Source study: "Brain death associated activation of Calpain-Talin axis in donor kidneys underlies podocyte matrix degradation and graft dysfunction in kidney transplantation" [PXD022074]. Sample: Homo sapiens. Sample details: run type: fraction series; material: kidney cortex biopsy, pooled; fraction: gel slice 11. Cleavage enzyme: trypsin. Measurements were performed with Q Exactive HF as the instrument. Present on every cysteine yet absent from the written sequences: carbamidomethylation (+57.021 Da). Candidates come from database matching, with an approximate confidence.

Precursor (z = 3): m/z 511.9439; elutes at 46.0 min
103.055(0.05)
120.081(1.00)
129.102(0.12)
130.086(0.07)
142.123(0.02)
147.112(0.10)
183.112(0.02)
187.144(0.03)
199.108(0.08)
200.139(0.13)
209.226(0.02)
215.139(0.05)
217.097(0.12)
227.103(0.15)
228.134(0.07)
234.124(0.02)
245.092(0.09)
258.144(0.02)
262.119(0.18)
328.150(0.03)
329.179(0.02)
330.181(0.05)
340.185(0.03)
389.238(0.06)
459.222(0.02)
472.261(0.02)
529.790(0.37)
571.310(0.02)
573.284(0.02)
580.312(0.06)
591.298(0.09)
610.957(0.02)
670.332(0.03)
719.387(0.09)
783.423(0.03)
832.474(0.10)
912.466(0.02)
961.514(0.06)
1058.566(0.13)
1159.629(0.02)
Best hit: FNITPEIKSDIEK
Assignment confidence: 99%
Not ruled out: none found
Chemical formula: C69H112N16O23
Matched intensity: 90%
Bonds covered: 9 of 12
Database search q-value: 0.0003
Protein: Carnitine O-acetyltransferase (CRAT, P43155)
Organism: Homo sapiens
Residues whose order the peaks leave open: F1-N2, S9-D10, I11-E12
Annotation: immonium F 120.081, y1-H2O 129.102, y1-NH3 130.086, y1 147.112, IT-CO internal 187.144, TP internal 199.108, NI-CO internal 200.139, IT internal 215.139, PE internal 227.103, NI internal 228.134, a2 234.124, b2-NH3 245.092, y2-H2O 258.144, b2 262.119, TPE internal 328.150, NIT internal 329.179, PEI internal 340.185, y3 389.238, b4-NH3 459.222, b8^2 472.261, y9^2 529.790, y10-H2O^2 571.310, b10^2 573.284, y10^2 580.312, y5 591.298, y6 719.387, y7 832.474, y8 961.514, y9 1058.566, y10 1159.629